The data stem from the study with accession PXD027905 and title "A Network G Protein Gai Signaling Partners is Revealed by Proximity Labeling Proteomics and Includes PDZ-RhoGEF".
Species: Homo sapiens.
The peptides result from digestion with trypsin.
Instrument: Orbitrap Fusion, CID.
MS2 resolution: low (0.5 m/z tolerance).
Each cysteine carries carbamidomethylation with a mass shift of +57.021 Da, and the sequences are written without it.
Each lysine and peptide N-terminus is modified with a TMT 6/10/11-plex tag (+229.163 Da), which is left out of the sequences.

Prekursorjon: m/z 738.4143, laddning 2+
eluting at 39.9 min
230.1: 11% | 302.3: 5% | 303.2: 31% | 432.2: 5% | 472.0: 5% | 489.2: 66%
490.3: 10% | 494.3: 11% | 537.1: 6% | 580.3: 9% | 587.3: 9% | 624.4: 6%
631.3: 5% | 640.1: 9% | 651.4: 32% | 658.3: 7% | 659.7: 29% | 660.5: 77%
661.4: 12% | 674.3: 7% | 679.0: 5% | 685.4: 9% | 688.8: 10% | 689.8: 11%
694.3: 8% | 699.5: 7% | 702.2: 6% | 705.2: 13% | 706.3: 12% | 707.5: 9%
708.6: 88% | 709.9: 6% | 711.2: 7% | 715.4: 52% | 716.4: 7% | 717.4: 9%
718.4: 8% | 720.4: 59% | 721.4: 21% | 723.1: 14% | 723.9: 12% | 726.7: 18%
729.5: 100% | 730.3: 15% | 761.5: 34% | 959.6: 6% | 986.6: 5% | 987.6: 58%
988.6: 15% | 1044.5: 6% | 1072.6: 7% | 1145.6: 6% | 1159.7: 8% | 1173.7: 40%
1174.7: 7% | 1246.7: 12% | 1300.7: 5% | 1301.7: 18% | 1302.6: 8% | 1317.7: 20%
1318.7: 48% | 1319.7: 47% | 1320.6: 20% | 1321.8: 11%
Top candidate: SSKPEGEAGR
Estimated probability: 99%
Modified residues: only the fixed ones
Calculated mass: 1474.8146 Da
Mass error: -0.3 ppm
Backbone bonds with an ion: 7 of 9
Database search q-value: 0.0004
Protein: Signal-induced proliferation-associated 1-like protein 3 (SIPA1L3, O60292)
Position in protein: 307-316
Taxon: Homo sapiens
Order taken from the database: P4-E5, A8-G9
Peak annotations:
230.1: 11% "?" | 302.3: 5% "?" | 303.2: 31% "y3" | 432.2: 5% "y4" | 472.0: 5% "?" | 489.2: 66% "y5"
490.3: 10% "y5 M+1" | 494.3: 11% "b5++" | 537.1: 6% "y8++" | 580.3: 9% "y9++" | 587.3: 9% "b7++" | 624.4: 6% "?"
631.3: 5% "?" | 640.1: 9% "?" | 651.4: 32% "b9++" | 658.3: 7% "?" | 659.7: 29% "?" | 660.5: 77% "?"
661.4: 12% "?" | 674.3: 7% "?" | 679.0: 5% "?" | 685.4: 9% "?" | 688.8: 10% "?" | 689.8: 11% "?"
694.3: 8% "?" | 699.5: 7% "?" | 702.2: 6% "?" | 705.2: 13% "?" | 706.3: 12% "?" | 707.5: 9% "?"
708.6: 88% "?" | 709.9: 6% "?" | 711.2: 7% "?" | 715.4: 52% "y7" | 716.4: 7% "y7 M+1" | 717.4: 9% "?"
718.4: 8% "?" | 720.4: 59% "?" | 721.4: 21% "?" | 723.1: 14% "?" | 723.9: 12% "?" | 726.7: 18% "?"
729.5: 100% "parent-H2O++" | 730.3: 15% "?" | 761.5: 34% "b3" | 959.6: 6% "a5" | 986.6: 5% "?" | 987.6: 58% "b5"
988.6: 15% "b5 M+1" | 1044.5: 6% "?" | 1072.6: 7% "y8" | 1145.6: 6% "a7" | 1159.7: 8% "y9" | 1173.7: 40% "b7"
1174.7: 7% "b7 M+1" | 1246.7: 12% "?" | 1300.7: 5% "?" | 1301.7: 18% "b9" | 1302.6: 8% "b9 M+1" | 1317.7: 20% "?"
1318.7: 48% "?" | 1319.7: 47% "?" | 1320.6: 20% "?" | 1321.8: 11% "?"